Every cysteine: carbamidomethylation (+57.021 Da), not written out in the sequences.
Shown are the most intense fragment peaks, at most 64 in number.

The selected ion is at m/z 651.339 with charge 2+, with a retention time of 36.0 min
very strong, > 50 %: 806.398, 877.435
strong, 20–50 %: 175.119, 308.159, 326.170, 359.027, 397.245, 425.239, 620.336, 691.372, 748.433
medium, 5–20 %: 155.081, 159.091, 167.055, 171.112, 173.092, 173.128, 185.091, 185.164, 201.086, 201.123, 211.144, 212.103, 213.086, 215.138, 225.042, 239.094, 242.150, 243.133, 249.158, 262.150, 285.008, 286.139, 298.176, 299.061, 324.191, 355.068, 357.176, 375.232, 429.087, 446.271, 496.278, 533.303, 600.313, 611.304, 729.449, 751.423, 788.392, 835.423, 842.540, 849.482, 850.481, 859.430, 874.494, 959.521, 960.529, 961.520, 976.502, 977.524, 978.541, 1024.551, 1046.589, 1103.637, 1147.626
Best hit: (-17.03)-QTIVADASSALSR
Probability: 99%
Lower-ranked matches: none close
Molecular formula: C54H92N16O21
Matched intensity: 57%
Bonds covered: 11 of 12
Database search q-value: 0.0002
Precursor neutral mass: 1300.663 Da
Order taken from the database: Q1-T2
Assigned peaks:
| m/z | ion |
|---|---|
| 877.435 | y9 |
| 806.398 | y8 |
| 691.372 | y7 |
| 425.239 | b4 |
| 620.336 | y6 |
| 326.170 | b3 |
| 308.159 | b3-H2O |
| 397.245 | a4 |
| 175.119 | y1 |
| 533.303 | y5 |
| 185.091 | a2 |
| 976.502 | y10 |
| 286.139 | VAD internal |
| 173.128 | LS-CO internal |
| 357.176 | VADA internal |
| 171.112 | VA internal |
| 298.176 | a3 |
| 262.150 | y2 |
| 201.123 | LS internal |
| 215.138 | TI internal |
| 611.304 | b6 |
| 213.086 | b2 |
| 859.430 | y9-H2O |
| 496.278 | b5 |
| 375.232 | y3 |
| 446.271 | y4 |
| 788.392 | y8-H2O |

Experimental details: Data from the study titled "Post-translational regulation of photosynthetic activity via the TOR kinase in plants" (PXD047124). Material from Nicotiana benthamiana was analysed. Sample details: material: leaf; treatment: biotin labelling; time: 30 min; extract: streptavidin enrichment of biotinylated proteins. Digestion of the proteins employed trypsin. Instrument: Q Exactive; fragmentation: HCD.